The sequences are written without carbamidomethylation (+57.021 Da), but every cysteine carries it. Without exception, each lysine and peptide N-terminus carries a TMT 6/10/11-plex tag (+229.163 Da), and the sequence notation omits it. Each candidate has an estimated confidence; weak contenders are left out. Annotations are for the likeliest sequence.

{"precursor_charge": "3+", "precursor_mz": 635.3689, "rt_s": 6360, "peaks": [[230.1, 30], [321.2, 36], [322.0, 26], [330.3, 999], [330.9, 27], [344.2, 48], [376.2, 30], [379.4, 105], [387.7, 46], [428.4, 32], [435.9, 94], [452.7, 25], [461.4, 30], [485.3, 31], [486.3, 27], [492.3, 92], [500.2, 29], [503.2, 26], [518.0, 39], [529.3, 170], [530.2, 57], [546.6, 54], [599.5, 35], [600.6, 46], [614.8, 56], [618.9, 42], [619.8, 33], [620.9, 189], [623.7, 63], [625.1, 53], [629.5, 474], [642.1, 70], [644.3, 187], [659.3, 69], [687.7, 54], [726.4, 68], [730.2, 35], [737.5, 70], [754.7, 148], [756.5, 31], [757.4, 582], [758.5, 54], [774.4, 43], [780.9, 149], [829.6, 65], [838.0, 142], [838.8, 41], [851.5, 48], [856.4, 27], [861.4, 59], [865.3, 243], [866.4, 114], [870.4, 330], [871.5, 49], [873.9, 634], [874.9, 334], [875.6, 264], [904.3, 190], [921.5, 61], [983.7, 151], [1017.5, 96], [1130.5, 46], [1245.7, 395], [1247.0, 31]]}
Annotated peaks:
mz,ion
330.3,y5^2+
774.4,y6
921.5,y7
461.4,y7^2+
518.0,y8^2+
737.5,y13^2+
780.9,y14^2+
344.2,b1
644.3,b5
757.4,b6
379.4,b6^2+
870.4,b7
435.9,b7^2+
983.7,b8
1245.7,b10
865.3,b14^2+
529.3,y4-NH3
904.3,y7-NH3
1017.5,y8-NH3
492.3,b8^2+ or y13^3+
629.5,p-H2O^3+
758.5,b6 isotope
871.5,b7 isotope
Putative peptide: NSVGGLLLFDITNRR, probability 0.99
Formula: C81[13C]4H143N24[15N]O24 | Bonds covered: 9 of 14 | From protein: Ras-related protein Rab-39B (Rab39b, Q8BHC1) | Residues: 81-95 | Order not fixed by the main ion series: V3-G5, I11-R14

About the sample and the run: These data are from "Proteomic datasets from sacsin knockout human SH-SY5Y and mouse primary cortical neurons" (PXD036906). Sample organism: Mus musculus. The protein sample was treated with trypsin for digestion. Which fragmentation method? CID. The fragment scans are low resolution (about ±0.5 m/z).